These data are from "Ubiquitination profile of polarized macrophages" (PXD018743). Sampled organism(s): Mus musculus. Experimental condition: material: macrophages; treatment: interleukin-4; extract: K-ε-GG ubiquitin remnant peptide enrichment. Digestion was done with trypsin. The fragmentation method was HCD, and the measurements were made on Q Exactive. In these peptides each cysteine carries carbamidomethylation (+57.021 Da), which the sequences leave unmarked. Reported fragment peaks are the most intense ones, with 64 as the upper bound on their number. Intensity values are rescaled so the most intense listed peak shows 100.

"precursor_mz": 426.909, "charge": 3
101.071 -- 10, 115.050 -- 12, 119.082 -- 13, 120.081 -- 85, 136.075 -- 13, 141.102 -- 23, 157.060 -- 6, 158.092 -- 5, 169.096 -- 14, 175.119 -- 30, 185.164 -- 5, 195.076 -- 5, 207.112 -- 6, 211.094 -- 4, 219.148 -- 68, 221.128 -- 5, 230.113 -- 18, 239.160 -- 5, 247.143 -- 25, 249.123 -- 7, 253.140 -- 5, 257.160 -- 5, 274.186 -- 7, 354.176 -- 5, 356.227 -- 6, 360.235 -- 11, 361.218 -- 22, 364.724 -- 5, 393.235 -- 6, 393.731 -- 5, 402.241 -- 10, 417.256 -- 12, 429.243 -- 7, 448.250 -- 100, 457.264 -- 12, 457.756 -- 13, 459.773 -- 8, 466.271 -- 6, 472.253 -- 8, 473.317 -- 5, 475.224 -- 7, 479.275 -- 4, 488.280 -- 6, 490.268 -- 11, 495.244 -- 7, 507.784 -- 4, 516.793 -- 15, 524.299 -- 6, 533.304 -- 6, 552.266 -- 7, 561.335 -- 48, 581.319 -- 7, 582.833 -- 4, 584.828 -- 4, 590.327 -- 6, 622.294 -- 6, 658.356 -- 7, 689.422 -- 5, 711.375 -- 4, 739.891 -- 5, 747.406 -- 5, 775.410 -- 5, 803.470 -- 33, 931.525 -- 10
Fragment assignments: 175.12 y1+ | 274.19 y2+ | 361.22 y3+ | 448.25 y4+ | 561.34 y5+ | 803.47 y6+ | 402.24 y6++ | 931.53 y7+ | 466.27 y7++ | 516.79 y8++ | 590.33 y9++ | 247.14 b2+ | 158.09 y1-NH3+ | 257.16 y2-NH3+ | 393.24 y6-H2O++ | 457.26 y7-H2O++ | 457.76 y7-NH3++ | 507.78 y8-H2O++ | 581.32 y9-H2O++ | 219.15 a2+ | 221.13 internal FT-CO | 230.11 internal TQ | 249.12 internal FT | 356.23 internal K[GG]L | 472.25 internal TQK[GG] | 101.07 imm(Q) | 120.08 imm(F)
Candidates, best first:
  VFTQK[GG]LSSVR	99%
Backbone bonds with an ion: 9 of 9
Source protein: Thioredoxin-interacting protein (Txnip, Q8BG60)
Species: Mus musculus
Neutral mass: 1277.705 Da
Residues whose order the peaks leave open: none